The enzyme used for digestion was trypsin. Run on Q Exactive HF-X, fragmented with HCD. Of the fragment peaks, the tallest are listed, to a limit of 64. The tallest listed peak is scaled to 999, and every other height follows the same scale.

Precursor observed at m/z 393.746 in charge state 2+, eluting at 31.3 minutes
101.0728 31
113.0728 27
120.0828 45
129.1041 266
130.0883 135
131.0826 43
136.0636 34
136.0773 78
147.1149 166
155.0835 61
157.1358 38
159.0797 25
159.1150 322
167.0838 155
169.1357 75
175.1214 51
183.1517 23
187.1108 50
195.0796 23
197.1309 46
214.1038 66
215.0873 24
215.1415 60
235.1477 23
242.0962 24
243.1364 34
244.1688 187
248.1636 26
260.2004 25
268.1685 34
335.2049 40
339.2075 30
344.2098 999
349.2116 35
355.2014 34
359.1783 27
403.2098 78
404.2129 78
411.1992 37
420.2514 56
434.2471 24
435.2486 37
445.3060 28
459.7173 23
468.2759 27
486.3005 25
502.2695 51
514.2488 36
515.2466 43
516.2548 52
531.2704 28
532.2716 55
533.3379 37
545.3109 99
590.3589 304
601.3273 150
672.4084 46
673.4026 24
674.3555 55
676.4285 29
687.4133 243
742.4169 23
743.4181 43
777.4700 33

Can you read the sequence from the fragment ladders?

Converting the precursor at m/z 393.746 (2+) to neutral mass gives 785.477 Da.

Reading the y ions from the C-terminus, with water plus a proton (19.018) as the start:
y1 147.1149: +128.0971 = K
y2 248.1636: +101.0487 = T
y3 349.2116: +101.0480 = T
y4 420.2514: +71.0398 = A
y5 533.3379: +113.0865 = L/I
y6 590.3589: +57.0210 = G
y7 687.4133: +97.0544 = P
From the end of the y ladder to the whole peptide (MH+): 99.07 = V

The spectrum is assigned to VPGLATTK, calculated mass 785.465 Da. The steps do not tell L from I, so the letters chosen there are not shown by the ladders.

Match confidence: 0.99
Ion assignments:
- 147.11: y1
- 248.16: y2
- 349.21: y3
- 420.25: y4
- 533.34: y5
- 590.36: y6
- 687.41: y7
- 344.21: y7++
- 197.13: b2
- 129.10: y1-H2O
- 130.09: y1-NH3
- 335.20: y7-H2O++
- 169.14: a2
- 155.08: internal PG
- 268.17: internal PGL
- 339.21: internal PGLA